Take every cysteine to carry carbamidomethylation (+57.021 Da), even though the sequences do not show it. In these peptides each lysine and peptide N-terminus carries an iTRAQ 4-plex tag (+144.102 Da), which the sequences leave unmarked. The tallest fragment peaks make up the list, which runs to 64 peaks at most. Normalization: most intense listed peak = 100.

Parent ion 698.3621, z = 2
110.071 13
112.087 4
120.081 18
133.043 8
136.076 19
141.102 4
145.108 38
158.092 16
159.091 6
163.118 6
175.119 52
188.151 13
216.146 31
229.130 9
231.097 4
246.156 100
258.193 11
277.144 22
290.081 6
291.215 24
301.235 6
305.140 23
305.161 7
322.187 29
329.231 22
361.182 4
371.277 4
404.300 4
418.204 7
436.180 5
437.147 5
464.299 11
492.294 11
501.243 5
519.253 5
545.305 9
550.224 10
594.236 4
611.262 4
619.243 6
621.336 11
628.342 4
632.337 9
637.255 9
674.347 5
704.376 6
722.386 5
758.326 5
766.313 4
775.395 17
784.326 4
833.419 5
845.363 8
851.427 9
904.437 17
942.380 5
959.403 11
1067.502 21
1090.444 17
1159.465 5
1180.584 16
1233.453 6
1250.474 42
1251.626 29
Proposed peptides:
1. ALYETELADAR, probability 0.99
Formula: C58[13C]3H98N15[15N]O21 | Share of listed intensity explained: 54% | Backbone bonds with an ion: 9 of 10 | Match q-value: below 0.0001 | Taxon: Mus musculus | Observed mass: 1394.710 Da
Annotation: 175.119 is y1 +R, 246.156 is y2 +A, 361.182 is y3 +D, 545.305 is y5 +LA, 674.347 is y6 +E, 775.395 is y7 +T, 904.437 is y8 +E, 1067.502 is y9 +Y, 1180.584 is y10 +L, 216.146 is b1 +A, 329.231 is b2 +L, 492.294 is b3 +Y, 621.336 is b4 +E, 722.386 is b5 +T, 851.427 is b6 +E, 158.092 is y1-NH3, 229.130 is y2-NH3, 704.376 is b5-H2O, 833.419 is b6-H2O, 188.151 is a1, 301.235 is a2, 464.299 is a3, 231.097 is int ET, 112.087 is immonium R-NH3, 136.076 is immonium Y, 145.108 is whole tag

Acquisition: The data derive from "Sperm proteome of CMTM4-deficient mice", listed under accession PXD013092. Source species: Mus musculus. Experimental condition: material: sperm; itraq mix: Cmtm4 knockout and wild type. Peptides were generated by digestion with trypsin. Tandem mass spectra were obtained on Q Exactive.